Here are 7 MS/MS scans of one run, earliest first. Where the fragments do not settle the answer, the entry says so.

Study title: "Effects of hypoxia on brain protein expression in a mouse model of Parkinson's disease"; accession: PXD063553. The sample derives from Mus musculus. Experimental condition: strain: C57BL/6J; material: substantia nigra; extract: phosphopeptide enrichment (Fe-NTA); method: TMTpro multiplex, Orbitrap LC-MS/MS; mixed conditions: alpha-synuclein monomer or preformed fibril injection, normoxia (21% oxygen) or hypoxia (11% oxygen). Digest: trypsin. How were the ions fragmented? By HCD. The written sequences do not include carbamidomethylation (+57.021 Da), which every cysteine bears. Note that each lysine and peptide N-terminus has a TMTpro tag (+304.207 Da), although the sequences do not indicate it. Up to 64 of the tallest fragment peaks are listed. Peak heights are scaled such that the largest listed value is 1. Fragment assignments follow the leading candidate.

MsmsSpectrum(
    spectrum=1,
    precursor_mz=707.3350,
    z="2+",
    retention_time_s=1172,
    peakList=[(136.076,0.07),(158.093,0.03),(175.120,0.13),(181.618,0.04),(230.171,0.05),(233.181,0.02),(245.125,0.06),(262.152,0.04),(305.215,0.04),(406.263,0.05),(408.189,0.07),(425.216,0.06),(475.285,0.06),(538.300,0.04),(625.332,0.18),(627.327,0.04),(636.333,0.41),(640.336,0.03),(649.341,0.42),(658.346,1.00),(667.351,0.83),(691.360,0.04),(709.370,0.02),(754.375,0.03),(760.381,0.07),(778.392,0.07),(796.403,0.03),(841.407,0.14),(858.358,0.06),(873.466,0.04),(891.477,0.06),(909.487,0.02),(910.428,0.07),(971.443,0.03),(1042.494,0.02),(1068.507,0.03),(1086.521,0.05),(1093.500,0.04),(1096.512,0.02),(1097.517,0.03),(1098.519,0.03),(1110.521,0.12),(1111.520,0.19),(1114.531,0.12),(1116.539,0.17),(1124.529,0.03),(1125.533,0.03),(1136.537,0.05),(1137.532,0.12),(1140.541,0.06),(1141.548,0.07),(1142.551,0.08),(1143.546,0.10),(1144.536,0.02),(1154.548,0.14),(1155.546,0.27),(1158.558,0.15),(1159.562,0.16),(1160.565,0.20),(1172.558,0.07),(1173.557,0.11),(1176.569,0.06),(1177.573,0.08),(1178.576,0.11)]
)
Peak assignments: 175.120: y1, 262.152: y2, 425.216: y3, 538.300: y4, 625.332: y5, 754.375: y6, 841.407: y7, 406.263: b1, 158.093: y1-NH3, 245.125: y2-NH3, 408.189: y3-NH3, 910.428: y8-H3PO4, 475.285: b2-H3PO4, 691.360: b4-H3PO4, 778.392: b5-H3PO4, 858.358: b5-H2O, 891.477: b6-H3PO4, 971.443: b6-H2O, 658.346: precursor-H3PO4^2, 136.076: immonium Y, 305.215: intact tag
Peptide: TS[Phospho]SESIYSR (0.98)
Monoisotopic mass: 1412.6509 Da; Backbone bonds with an ion: 8 of 8; Taxon: Mus musculus; Order taken from the database: none

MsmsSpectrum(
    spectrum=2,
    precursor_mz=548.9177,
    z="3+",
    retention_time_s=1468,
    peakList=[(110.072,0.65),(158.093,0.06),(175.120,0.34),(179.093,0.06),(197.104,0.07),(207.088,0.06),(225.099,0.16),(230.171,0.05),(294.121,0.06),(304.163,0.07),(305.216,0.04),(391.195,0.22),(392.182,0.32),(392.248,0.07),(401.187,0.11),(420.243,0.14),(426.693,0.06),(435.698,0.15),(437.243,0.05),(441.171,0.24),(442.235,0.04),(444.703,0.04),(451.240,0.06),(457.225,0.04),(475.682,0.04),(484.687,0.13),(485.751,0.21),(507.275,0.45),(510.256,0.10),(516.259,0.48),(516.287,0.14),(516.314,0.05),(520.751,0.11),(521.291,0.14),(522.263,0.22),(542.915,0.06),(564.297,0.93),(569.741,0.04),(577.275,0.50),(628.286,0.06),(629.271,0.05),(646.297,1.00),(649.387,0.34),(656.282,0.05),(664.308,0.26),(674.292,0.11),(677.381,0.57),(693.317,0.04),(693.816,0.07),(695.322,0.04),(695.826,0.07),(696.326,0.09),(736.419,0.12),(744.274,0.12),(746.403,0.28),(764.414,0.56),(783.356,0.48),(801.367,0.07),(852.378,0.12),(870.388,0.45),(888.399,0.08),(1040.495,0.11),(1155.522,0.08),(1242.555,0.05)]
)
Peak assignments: 175.120: y1, 304.163: y2, 391.195: y3, 577.275: y4, 664.308: y5, 801.367: y6, 401.187: y6^2, 888.399: y7, 444.703: y7^2, 158.093: y1-NH3, 646.297: y5-H2O, 783.356: y6-H2O, 392.182: y6-H2O^2, 870.388: y7-H2O, 435.698: y7-H2O^2, 1040.495: y9-H2O, 520.751: y9-H2O^2, 1155.522: y10-H2O, 746.403: b5-H3PO4, 442.235: b6-H3PO4^2, 485.751: b7-H3PO4^2, 516.259: precursor-H3PO4^3, 542.915: precursor-H2O^3, 197.104: int SH-CO, 207.088: int SH-H2O, 225.099: int SH, 110.072: immonium H, 305.216: intact tag
Peptide: S[Phospho]N[Deamidated]GLSHSWSER (0.60); or SNGLSHS[Phospho]WSER isolated at M+1 (0.05)

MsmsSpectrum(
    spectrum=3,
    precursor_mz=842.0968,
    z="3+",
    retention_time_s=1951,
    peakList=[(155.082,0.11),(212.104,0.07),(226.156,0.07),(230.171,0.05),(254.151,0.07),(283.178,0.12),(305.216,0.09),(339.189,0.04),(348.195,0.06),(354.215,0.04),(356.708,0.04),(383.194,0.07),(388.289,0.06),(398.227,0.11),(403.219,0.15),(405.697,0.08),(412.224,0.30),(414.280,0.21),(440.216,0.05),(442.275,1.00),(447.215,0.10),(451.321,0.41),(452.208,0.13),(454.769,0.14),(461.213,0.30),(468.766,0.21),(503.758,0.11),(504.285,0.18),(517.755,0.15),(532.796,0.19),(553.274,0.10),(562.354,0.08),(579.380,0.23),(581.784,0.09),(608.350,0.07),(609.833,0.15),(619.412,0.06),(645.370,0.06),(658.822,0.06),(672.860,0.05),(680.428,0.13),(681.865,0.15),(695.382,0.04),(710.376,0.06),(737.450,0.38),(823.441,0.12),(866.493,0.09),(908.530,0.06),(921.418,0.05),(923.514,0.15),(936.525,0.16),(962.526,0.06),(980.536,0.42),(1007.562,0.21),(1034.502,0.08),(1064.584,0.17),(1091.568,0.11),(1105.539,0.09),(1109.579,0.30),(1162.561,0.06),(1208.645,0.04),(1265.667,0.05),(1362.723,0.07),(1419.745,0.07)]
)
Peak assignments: 451.321: y1, 579.380: y2, 680.428: y3, 737.450: y4, 866.493: y5, 923.514: y6, 980.536: y7, 1109.579: y8, 1208.645: y9, 1265.667: y10, 1362.723: y11, 681.865: y11^2, 1419.745: y12, 710.376: y12^2, 442.275: b1, 921.418: b5, 461.213: b5^2, 1034.502: b6, 517.755: b6^2, 1105.539: b7, 553.274: b7^2, 1162.561: b8, 581.784: b8^2, 658.822: b10^2, 562.354: y2-NH3, 962.526: y7-H2O, 1091.568: y8-H2O, 672.860: y11-H2O^2, 608.350: b3-H3PO4, 695.382: b4-H3PO4, 348.195: b4-H3PO4^2, 823.441: b5-H3PO4, 412.224: b5-H3PO4^2, 452.208: b5-H2O^2, 936.525: b6-H3PO4, 468.766: b6-H3PO4^2, 1007.562: b7-H3PO4, 504.285: b7-H3PO4^2, 1064.584: b8-H3PO4, 532.796: b8-H3PO4^2, 609.833: b10-H3PO4^2, 414.280: a1, 155.082: int GP, 212.104: int GPG, 254.151: int PGV, 383.194: int PGVE, 440.216: int PGVEG, 305.216: intact tag
Peptide: HPS[Phospho]SQLAGPGVEGGEGTQK (0.75); or HPSS[Phospho]QLAGPGVEGGEGTQK (0.25)
Taxon: Mus musculus

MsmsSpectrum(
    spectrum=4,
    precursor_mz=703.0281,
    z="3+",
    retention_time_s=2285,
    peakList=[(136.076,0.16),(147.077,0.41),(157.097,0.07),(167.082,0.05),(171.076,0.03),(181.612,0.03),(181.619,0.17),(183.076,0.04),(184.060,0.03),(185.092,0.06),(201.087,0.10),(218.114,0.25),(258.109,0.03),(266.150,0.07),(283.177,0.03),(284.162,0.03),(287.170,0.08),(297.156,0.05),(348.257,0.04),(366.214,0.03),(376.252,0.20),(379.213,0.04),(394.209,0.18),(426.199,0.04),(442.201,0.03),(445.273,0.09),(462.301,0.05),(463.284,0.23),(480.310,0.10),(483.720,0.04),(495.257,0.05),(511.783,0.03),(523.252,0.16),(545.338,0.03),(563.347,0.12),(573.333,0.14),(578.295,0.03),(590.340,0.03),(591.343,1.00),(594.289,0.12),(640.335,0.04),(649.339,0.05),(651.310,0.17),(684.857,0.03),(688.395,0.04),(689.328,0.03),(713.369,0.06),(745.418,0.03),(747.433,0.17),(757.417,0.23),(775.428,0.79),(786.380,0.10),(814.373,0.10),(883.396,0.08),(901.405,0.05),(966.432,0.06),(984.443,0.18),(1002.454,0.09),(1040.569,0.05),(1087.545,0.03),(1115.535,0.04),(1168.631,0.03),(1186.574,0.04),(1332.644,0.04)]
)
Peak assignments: 147.077: y1, 218.114: y2, 1332.644: y13, 376.252: b1, 463.284: b2, 591.343: b3, 688.395: b4, 775.428: b5, 1040.569: b8, 1168.631: b9, 201.087: y2-NH3, 445.273: b2-H2O, 573.333: b3-H2O, 757.417: b5-H2O, 348.257: a1, 563.347: a3, 747.433: a5, 157.097: int PS-CO, 167.082: int PS-H2O, 185.092: int PS, 258.109: int QE, 266.150: int PPA, 297.156: int PAQ, 394.209: int PPAQ, 426.199: int PAQE, 523.252: int PPAQE, 578.295: int PSPPAQ, 594.289: int PPAQEA, 136.076: immonium Y
Peptide: ASQPSPPAQEAGYSTLAQ (0.99)
Monoisotopic mass: 2106.0554 Da; Backbone bonds with an ion: 9 of 17; Taxon: Mus musculus; Order taken from the database: P6-A8, E10-L16

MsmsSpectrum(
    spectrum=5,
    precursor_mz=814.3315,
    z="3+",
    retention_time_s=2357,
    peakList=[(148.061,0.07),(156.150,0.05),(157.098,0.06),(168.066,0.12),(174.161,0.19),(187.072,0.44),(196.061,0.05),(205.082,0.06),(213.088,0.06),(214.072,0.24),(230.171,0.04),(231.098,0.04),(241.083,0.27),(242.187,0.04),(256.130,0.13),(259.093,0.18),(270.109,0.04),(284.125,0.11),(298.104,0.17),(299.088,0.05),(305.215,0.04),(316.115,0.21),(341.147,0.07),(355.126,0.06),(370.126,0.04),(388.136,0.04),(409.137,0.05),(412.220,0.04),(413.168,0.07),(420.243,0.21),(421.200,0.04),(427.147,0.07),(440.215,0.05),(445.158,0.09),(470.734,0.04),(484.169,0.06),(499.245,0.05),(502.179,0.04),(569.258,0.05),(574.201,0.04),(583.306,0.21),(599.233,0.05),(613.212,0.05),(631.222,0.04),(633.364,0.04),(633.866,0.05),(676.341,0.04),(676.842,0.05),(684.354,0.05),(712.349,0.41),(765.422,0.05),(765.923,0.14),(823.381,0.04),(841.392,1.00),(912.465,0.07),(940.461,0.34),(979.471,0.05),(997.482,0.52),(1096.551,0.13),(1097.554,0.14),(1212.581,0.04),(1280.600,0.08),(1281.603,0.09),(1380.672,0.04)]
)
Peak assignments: 148.061: y1, 205.082: y2, 420.243: b1, 583.306: b2, 712.349: b3, 841.392: b4, 940.461: b5, 997.482: b6, 1096.551: b7, 187.072: y2-H2O, 316.115: y3-H2O, 445.158: y4-H2O, 574.201: y5-H2O, 631.222: y6-H2O, 823.381: b4-H2O, 979.471: b6-H2O, 1280.600: b9-H3PO4, 684.354: a3, 912.465: a5, 157.098: int VG, 231.098: int EE-CO, 241.083: int EE-H2O, 259.093: int EE, 370.126: int EEE-H2O, 388.136: int EEE, 305.215: intact tag, 1097.554: b7 isotope, 1281.603: b9-H3PO4 isotope
Peptide: DYEEVGVDS[Phospho]VEGEGEEEGE (0.99)
Monoisotopic mass: 2439.9651 Da; Backbone bonds with an ion: 9 of 18; Order taken from the database: D8-E17

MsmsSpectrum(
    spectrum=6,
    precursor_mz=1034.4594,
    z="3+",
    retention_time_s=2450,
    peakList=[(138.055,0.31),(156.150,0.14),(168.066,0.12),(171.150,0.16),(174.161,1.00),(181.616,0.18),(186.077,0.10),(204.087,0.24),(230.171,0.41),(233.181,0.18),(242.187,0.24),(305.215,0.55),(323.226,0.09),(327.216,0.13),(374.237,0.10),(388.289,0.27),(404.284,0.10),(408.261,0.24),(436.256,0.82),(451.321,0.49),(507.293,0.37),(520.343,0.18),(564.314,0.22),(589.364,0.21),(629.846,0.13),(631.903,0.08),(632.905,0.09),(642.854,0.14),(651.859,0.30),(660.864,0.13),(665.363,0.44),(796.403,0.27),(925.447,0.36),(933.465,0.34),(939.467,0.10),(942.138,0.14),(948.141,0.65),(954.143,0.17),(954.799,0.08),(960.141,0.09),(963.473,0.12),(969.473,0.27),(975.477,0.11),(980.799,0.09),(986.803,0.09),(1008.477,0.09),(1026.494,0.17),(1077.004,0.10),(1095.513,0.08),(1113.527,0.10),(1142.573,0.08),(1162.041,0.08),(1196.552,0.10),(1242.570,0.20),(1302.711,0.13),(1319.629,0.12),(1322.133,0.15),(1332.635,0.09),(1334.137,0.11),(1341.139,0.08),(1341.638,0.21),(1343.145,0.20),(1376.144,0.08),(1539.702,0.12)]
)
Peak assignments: 451.321: y1, 436.256: b1, 507.293: b2, 564.314: b3, 665.363: b4, 796.403: b5, 925.447: b6, 1026.494: b7, 1113.527: b8, 1242.570: b9, 520.343: y2-H2O, 1008.477: b7-H2O, 1095.513: b8-H2O, 1539.702: b12-CH4SO, 408.261: a1, 305.215: intact tag
Peptide: MAGTMETSEM[Oxidation]VN[Deamidated]GAAEQRT[Phospho]S[Phospho]SK (0.30); or MAGTMETSEM[Oxidation]VNGAAEQRTS[Phospho]S[Phospho]K isolated at M+1 (0.30); or MAGTMETSEM[Oxidation]VNGAAEQRT[Phospho]SS[Phospho]K isolated at M+1 (0.20)
Taxon: Mus musculus

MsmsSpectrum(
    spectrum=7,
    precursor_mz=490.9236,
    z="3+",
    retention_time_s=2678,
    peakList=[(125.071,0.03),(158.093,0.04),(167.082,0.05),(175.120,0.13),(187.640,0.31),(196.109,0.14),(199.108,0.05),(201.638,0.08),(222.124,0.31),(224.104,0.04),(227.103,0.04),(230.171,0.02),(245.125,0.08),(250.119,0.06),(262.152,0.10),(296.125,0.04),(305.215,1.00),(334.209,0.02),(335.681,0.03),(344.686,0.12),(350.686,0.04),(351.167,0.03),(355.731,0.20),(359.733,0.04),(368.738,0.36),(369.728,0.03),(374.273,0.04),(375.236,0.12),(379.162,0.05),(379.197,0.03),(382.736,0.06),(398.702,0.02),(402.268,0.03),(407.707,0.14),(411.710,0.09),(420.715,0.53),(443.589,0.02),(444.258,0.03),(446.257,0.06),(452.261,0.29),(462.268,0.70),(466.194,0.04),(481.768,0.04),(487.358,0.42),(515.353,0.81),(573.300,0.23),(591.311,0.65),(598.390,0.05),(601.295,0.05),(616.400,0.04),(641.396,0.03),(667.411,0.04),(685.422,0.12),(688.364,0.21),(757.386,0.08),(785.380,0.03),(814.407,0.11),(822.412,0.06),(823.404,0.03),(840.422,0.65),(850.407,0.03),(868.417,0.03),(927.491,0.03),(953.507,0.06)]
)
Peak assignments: 175.120: y1, 262.152: y2, 375.236: y3, 462.268: y4, 591.311: y5, 688.364: y6, 344.686: y6^2, 402.268: b1, 515.353: b2, 616.400: b3, 158.093: y1-NH3, 245.125: y2-NH3, 444.258: y4-H2O, 573.300: y5-H2O, 335.681: y6-H2O^2, 757.386: y7-H3PO4, 379.197: y7-H3PO4^2, 598.390: b3-H2O, 685.422: b4-H3PO4, 374.273: a1, 487.358: a2, 199.108: int PE-CO, 227.103: int PE, 305.215: intact tag
Peptide: PLTS[Phospho]PESLSR (0.99)
Monoisotopic mass: 1469.7452 Da; Backbone bonds with an ion: 9 of 9; Taxon: Mus musculus; Order taken from the database: none